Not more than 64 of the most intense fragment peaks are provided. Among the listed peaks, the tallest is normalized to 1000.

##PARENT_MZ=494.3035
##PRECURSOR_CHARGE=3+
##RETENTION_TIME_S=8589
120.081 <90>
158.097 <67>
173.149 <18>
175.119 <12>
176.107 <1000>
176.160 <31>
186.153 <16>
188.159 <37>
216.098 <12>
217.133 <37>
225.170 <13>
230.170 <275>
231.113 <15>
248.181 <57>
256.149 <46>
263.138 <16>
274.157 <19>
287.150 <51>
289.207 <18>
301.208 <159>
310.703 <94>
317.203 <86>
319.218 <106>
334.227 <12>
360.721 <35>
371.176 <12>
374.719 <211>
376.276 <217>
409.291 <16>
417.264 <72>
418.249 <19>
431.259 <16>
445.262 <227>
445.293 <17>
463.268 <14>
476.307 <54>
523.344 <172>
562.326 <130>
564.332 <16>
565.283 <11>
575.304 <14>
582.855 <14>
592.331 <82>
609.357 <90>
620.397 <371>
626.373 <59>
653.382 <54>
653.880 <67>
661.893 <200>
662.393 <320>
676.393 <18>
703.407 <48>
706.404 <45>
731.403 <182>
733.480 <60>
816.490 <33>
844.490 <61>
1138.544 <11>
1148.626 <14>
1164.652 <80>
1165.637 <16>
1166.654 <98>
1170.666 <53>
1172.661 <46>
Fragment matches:
376.276,y1 +K(+229.16)
523.344,y2 +F
620.397,y3 +P
310.703,y3++
733.480,y4 +L
445.293,y5++ +R
582.855,y7++ +QF
317.203,b1 +(+229.16)-S
445.262,b2 +Q
592.331,b3 +F
374.719,b4++ +R
431.259,b5++ +L
575.304,b3-NH3
731.403,b4-NH3
844.490,b5-NH3
289.207,a1
417.264,a2
564.332,a3
120.081,Imm-F
230.170,tag ion
Best hit: (+229.16)-SQFRLPFK(+229.16) (prob. 0.90)
Calculated monoisotopic mass: 1479.8968 Da
Precursor mass error: -5.5 ppm
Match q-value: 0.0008
Taxon: Homo sapiens
Order not shown by the fragments: none

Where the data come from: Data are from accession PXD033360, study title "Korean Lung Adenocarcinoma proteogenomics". Sample organism: Homo sapiens. Cryo-pulverized tissue lysed in 8 M urea, reduced, alkylated, LysC/trypsin digested, TMT 10-plex labelled, high-pH reversed-phase fractionated (24 fractions), nanoLC C18 50 cm, 180 min gradient, Q Exactive DDA HCD. Proteins were subjected to digestion with trypsin. Which instrument and fragmentation? Q Exactive and HCD.